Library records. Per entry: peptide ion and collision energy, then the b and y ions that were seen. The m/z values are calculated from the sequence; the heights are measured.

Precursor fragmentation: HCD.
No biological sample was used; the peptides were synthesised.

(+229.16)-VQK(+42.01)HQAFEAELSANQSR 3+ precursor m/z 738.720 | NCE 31
peak(175.119, 6) (y1)
peak(382.734, 32) (b4^2)
peak(446.764, 100) (b5^2)
peak(457.297, 7) (b2)
peak(482.282, 84) (b6^2)
peak(504.252, 9) (y4)
peak(555.817, 19) (b7^2)
peak(575.290, 10) (y5)
peak(620.338, 28) (b8^2)
peak(627.403, 23) (b3)
peak(655.856, 20) (b9^2)
peak(662.322, 29) (y6)
peak(720.378, 24) (b10^2)
peak(764.462, 31) (b4)
peak(775.406, 30) (y7)
peak(892.520, 6) (b5)
peak(904.448, 22) (y8)
peak(975.485, 41) (y9)
peak(1104.528, 21) (y10)
peak(1251.596, 22) (y11)
peak(1322.634, 21) (y12)

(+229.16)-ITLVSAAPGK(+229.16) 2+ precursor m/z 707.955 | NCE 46
peak(343.254, 73) (b1)
peak(376.276, 32) (y1)
peak(433.297, 15) (y2)
peak(444.302, 90) (b2)
peak(530.350, 100) (y3)
peak(557.386, 58) (b3)
peak(601.387, 25) (y4)
peak(656.454, 32) (b4)
peak(672.424, 5) (y5)
peak(743.486, 32) (b5)
peak(759.456, 11) (y6)
peak(814.524, 10) (b6)
peak(858.525, 3) (y7)
peak(885.561, 4) (b7)

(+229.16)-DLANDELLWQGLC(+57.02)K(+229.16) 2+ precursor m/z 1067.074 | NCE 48
peak(345.197, 100) (b1)
peak(376.276, 12) (y1)
peak(458.281, 27) (b2)
peak(529.318, 16) (b3)
peak(536.306, 10) (y2)
peak(643.361, 8) (b4)
peak(649.390, 2) (y3)
peak(706.412, 5) (y4)
peak(758.388, 38) (b5)
peak(834.471, 1) (y5)
peak(887.431, 22) (b6)
peak(1000.515, 5) (b7)
peak(1113.599, 1) (b8)

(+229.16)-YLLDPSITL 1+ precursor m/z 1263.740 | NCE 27
peak(393.234, 4) (b1)
peak(506.318, 8) (b2)
peak(530.318, 3) (y5)
peak(619.402, 13) (b3)
peak(734.429, 100) (b4)
peak(831.481, 1) (b5)
peak(918.513, 5) (b6)
peak(1031.597, 13) (b7)
peak(1132.645, 7) (b8)

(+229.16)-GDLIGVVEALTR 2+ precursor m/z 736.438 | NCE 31
peak(175.119, 43) (y1)
peak(276.167, 5) (y2)
peak(287.192, 11) (b1)
peak(389.251, 3) (y3)
peak(402.219, 100) (b2)
peak(460.288, 74) (y4)
peak(515.303, 38) (b3)
peak(589.330, 9) (y5)
peak(628.387, 52) (b4)
peak(685.408, 26) (b5)
peak(688.399, 13) (y6)
peak(784.477, 50) (b6)
peak(787.467, 10) (y7)
peak(844.489, 59) (y8)
peak(883.545, 28) (b7)
peak(957.573, 28) (y9)
peak(1012.588, 53) (b8)
peak(1070.657, 69) (y10)
peak(1083.625, 26) (b9)
peak(1185.684, 9) (y11)
peak(1196.709, 18) (b10)
peak(1297.756, 17) (b11)

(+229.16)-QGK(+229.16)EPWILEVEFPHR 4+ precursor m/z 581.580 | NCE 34
peak(120.081, 6) (imm. F)
peak(175.119, 7) (y1)
peak(205.119, 4) (y3^2)
peak(229.119, 3) (y5^3)
peak(278.653, 3) (y4^2)
peak(312.178, 2) (y2)
peak(358.229, 1) (b1)
peak(386.758, 4) (b3^2)
peak(392.709, 3) (y6^2)
peak(409.231, 22) (y3)
peak(451.279, 30) (b4^2)
peak(499.805, 12) (b5^2)
peak(513.772, 2) (y8^2)
peak(556.299, 21) (y4)
peak(592.845, 100) (b6^2)
peak(649.387, 73) (b7^2)
peak(685.342, 23) (y5)
peak(705.929, 22) (b8^2)
peak(770.450, 29) (b9^2)
peak(784.410, 16) (y6)
peak(819.985, 4) (b10^2)
peak(884.506, 5) (b11^2)
peak(913.453, 14) (y7)
peak(1026.537, 8) (y8)

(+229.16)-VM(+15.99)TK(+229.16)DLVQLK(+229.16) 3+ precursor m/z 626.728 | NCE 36
peak(329.239, 52) (b1)
peak(376.276, 71) (y1)
peak(467.793, 7) (b4^2)
peak(476.274, 5) (b2)
peak(489.360, 55) (y2)
peak(525.307, 88) (b5^2)
peak(581.849, 33) (b6^2)
peak(617.418, 81) (y3)
peak(631.383, 28) (b7^2)
peak(651.431, 100) (y7^2)
peak(695.412, 28) (b8^2)
peak(701.955, 28) (y8^2)
peak(716.487, 45) (y4)
peak(751.954, 14) (b9^2)
peak(775.473, 17) (y9^2)
peak(944.598, 19) (y6)
peak(1049.607, 3) (b5)
peak(1162.691, 2) (b6)
peak(1261.759, 3) (b7)

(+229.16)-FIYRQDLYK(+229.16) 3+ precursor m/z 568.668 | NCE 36
peak(270.173, 2) (y2^2)
peak(376.276, 48) (y1)
peak(377.239, 15) (b1)
peak(384.229, 3) (y4^2)
peak(405.247, 21) (b4^2)
peak(469.276, 5) (b5^2)
peak(490.323, 33) (b2)
peak(526.790, 100) (b6^2)
peak(539.339, 56) (y2)
peak(583.332, 7) (b7^2)
peak(607.840, 5) (y7^2)
peak(652.423, 60) (y3)
peak(664.382, 12) (y8^2)
peak(664.864, 13) (b8^2)
peak(767.450, 22) (y4)
peak(809.487, 3) (b4)
peak(895.509, 15) (y5)
peak(1052.573, 4) (b6)
peak(1165.657, 2) (b7)
peak(1328.720, 2) (b8)

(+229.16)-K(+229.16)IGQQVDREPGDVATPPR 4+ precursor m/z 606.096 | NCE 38
peak(175.119, 14) (y1)
peak(185.116, 1) (y3^2)
peak(272.172, 3) (y2)
peak(294.218, 14) (b1^2)
peak(350.760, 7) (b2^2)
peak(369.224, 22) (y3)
peak(379.270, 6) (b3^2)
peak(443.300, 11) (b4^2)
peak(455.243, 3) (y9^2)
peak(461.954, 15) (b8^3)
peak(470.272, 10) (y4)
peak(504.968, 9) (b9^3)
peak(507.329, 19) (b5^2)
peak(537.319, 2) (b10^3)
peak(541.309, 18) (y5)
peak(556.326, 1) (b11^3)
peak(556.863, 8) (b6^2)
peak(587.428, 2) (b1)
peak(594.669, 100) (b12^3)
peak(597.815, 21) (y11^2)
peak(614.377, 26) (b7^2)
peak(627.691, 12) (b13^3)
peak(640.378, 43) (y6)
peak(651.370, 19) (b14^3)
peak(655.328, 2) (y12^2)
peak(685.053, 12) (b15^3)
peak(700.512, 1) (b2)
peak(704.863, 3) (y13^2)
peak(749.755, 4) (b17^3)
peak(755.405, 44) (y7)
peak(768.892, 4) (y14^2)
peak(812.426, 6) (y8)
peak(832.921, 1) (y15^2)
peak(861.432, 6) (y16^2)
peak(891.499, 9) (b12^2)
peak(909.479, 17) (y9)
peak(917.974, 2) (y17^2)
peak(941.033, 3) (b13^2)
peak(976.552, 2) (b14^2)
peak(1027.076, 1) (b15^2)
peak(1038.521, 2) (y10)

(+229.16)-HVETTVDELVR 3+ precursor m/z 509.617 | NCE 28
peak(175.119, 7) (y1)
peak(184.118, 2) (b1^2)
peak(233.652, 8) (b2^2)
peak(274.187, 6) (y2)
peak(298.174, 46) (b3^2)
peak(316.174, 1) (y5^2)
peak(348.698, 26) (b4^2)
peak(365.708, 3) (y6^2)
peak(367.229, 39) (b1)
peak(387.271, 13) (y3)
peak(399.221, 10) (b5^2)
peak(416.232, 3) (y7^2)
peak(448.756, 4) (b6^2)
peak(466.298, 21) (b2)
peak(466.756, 1) (y8^2)
peak(506.269, 9) (b7^2)
peak(516.314, 29) (y4)
peak(570.790, 5) (b8^2)
peak(595.340, 27) (b3)
peak(631.341, 100) (y5)
peak(696.388, 13) (b4)
peak(730.409, 44) (y6)
peak(797.435, 13) (b5)
peak(831.457, 24) (y7)
peak(896.504, 3) (b6)
peak(932.505, 23) (y8)
peak(1011.531, 1) (b7)
peak(1061.547, 3) (y9)

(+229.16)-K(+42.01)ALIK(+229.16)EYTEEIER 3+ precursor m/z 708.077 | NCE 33
peak(175.119, 100) (y1)
peak(304.162, 5) (y2)
peak(400.276, 37) (b1)
peak(417.246, 33) (y3)
peak(471.313, 14) (b2)
peak(527.873, 26) (b5^2)
peak(546.288, 21) (y4)
peak(584.397, 13) (b3)
peak(592.394, 44) (b6^2)
peak(673.926, 26) (b7^2)
peak(675.331, 4) (y5)
peak(697.481, 7) (b4)
peak(713.375, 18) (y9^2)
peak(724.450, 19) (b8^2)
peak(769.917, 12) (y10^2)
peak(776.378, 9) (y6)
peak(788.971, 39) (b9^2)
peak(826.459, 12) (y11^2)
peak(853.492, 72) (b10^2)
peak(861.977, 36) (y12^2)
peak(910.034, 28) (b11^2)
peak(939.442, 12) (y7)
peak(974.556, 56) (b12^2)
peak(1068.484, 5) (y8)

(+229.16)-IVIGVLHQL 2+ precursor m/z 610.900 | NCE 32
peak(260.160, 19) (y2)
peak(343.254, 11) (b1)
peak(397.219, 39) (y3)
peak(442.323, 12) (b2)
peak(481.323, 69) (b7^2)
peak(510.303, 7) (y4)
peak(545.353, 89) (b8^2)
peak(555.407, 12) (b3)
peak(612.428, 25) (b4)
peak(666.393, 2) (y6)
peak(711.497, 64) (b5)
peak(779.477, 1) (y7)
peak(824.581, 100) (b6)
peak(878.546, 2) (y8)
peak(961.640, 12) (b7)

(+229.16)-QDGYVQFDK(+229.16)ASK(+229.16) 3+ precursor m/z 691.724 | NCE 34
peak(120.081, 1) (imm. F)
peak(358.229, 14) (b1)
peak(376.276, 8) (y1)
peak(446.305, 100) (y4^2)
peak(463.308, 12) (y2)
peak(473.256, 39) (b2)
peak(503.818, 7) (y5^2)
peak(530.277, 4) (b3)
peak(534.345, 11) (y3)
peak(577.353, 9) (y6^2)
peak(641.382, 12) (y7^2)
peak(690.916, 11) (y8^2)
peak(693.341, 14) (b4)
peak(770.414, 9) (b9^2)
peak(772.448, 4) (y9^2)
peak(792.409, 9) (b5)
peak(800.959, 41) (y10^2)
peak(805.933, 6) (b10^2)
peak(849.449, 7) (b11^2)
peak(858.472, 23) (y11^2)
peak(891.603, 4) (y4)
peak(920.468, 6) (b6)
peak(1006.630, 2) (y5)
peak(1153.698, 2) (y6)
peak(1182.563, 15) (b8)

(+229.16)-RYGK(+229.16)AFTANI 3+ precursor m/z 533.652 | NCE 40
peak(132.102, 54) (y1)
peak(193.639, 23) (b1^2)
peak(246.145, 38) (y2)
peak(386.271, 23) (b1)
peak(482.311, 15) (b4^2)
peak(517.829, 31) (b5^2)
peak(549.335, 15) (b2)
peak(591.363, 54) (b6^2)
peak(606.356, 8) (b3)
peak(641.887, 100) (b7^2)
peak(677.406, 69) (b8^2)
peak(734.427, 69) (b9^2)